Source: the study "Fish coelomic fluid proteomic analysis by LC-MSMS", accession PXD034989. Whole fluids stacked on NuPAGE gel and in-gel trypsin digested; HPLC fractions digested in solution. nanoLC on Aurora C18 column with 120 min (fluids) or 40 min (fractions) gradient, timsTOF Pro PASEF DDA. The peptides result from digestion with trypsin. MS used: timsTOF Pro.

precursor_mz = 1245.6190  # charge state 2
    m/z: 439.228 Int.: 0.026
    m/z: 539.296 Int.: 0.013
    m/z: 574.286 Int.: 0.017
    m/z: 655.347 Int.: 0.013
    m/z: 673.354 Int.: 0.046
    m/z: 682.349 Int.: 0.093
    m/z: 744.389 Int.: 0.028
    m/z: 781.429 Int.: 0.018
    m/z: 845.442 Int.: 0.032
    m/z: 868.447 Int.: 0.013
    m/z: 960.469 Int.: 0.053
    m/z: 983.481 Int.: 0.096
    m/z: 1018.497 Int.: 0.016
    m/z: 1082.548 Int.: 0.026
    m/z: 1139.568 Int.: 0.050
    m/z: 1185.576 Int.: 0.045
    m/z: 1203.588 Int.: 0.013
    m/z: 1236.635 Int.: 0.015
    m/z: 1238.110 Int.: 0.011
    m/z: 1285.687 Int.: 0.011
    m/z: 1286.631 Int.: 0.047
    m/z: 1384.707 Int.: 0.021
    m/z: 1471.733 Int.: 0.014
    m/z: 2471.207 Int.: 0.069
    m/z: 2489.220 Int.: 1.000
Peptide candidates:
  LSMIEVATDSSVFGVNSAGSVYTR | good, 90%
Modifications: none; Molecular formula: C107H172N28O38S; Calculated monoisotopic mass: 2489.2108 Da; Precursor error: +5.1 ppm; Matched intensity: 17%; Bond coverage: 7 of 23; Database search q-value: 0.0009; Precursor neutral mass: 2489.223 Da
Fragment annotation: 439.228: y_3, 682.349: y_6, 574.286: b_5, 673.354: b_6, 744.389: b_7, 845.442: b_8, 960.469: b_9, 655.347: b_6-18